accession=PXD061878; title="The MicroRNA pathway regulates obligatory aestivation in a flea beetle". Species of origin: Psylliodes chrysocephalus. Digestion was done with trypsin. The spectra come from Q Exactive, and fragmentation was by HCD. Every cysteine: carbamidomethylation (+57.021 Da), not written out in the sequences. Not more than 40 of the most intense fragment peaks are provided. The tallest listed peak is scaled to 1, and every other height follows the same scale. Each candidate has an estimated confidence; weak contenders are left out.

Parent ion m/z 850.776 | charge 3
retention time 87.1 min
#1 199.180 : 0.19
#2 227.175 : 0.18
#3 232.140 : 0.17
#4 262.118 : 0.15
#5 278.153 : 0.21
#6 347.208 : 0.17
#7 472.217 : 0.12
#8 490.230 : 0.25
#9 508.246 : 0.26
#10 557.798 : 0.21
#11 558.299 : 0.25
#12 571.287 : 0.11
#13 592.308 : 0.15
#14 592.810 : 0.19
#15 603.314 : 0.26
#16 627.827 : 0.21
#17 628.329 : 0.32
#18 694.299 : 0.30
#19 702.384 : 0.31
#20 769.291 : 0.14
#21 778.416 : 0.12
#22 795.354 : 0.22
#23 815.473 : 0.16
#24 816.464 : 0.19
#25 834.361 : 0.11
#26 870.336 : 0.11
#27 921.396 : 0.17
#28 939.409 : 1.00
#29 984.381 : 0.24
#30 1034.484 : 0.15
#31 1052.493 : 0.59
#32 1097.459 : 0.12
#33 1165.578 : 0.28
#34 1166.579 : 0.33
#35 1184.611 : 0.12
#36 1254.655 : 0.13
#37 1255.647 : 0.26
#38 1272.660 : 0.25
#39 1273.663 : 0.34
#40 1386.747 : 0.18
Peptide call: FGGIDIVINNASAIILSGTGETEMK, secure, 99%
Molecular formula: C111H184N28O38S | Explained intensity: 61% | Bonds covered: 12 of 24 | Protein match: Hydroxysteroid dehydrogenase-like protein 2 (PSYICH_LOCUS8619, A0A9P0GF12) | Residues: 91-115 | Organism: Psylliodes chrysocephalus | Observed mass: 2549.306 Da | Residues whose order the peaks leave open: F1-G3, I4-D5, N9-A13, S17-G18, T19-E21, T22-E23, M24-K25
Peak identities:
  278.153 y2
  508.246 y4
  795.354 y7
  939.409 y9
  1052.493 y10
  1165.578 y11
  262.118 b3
  490.230 b5
  603.314 b6
  702.384 b7
  815.473 b8
  1272.660 b13
  834.361 y8-H2O
  921.396 y9-H2O
  1034.484 y10-H2O
  472.217 b5-H2O
  1254.655 b13-H2O
  199.180 int II-CO
  227.175 int II
  1166.579 y11 13C
  1273.663 b13 13C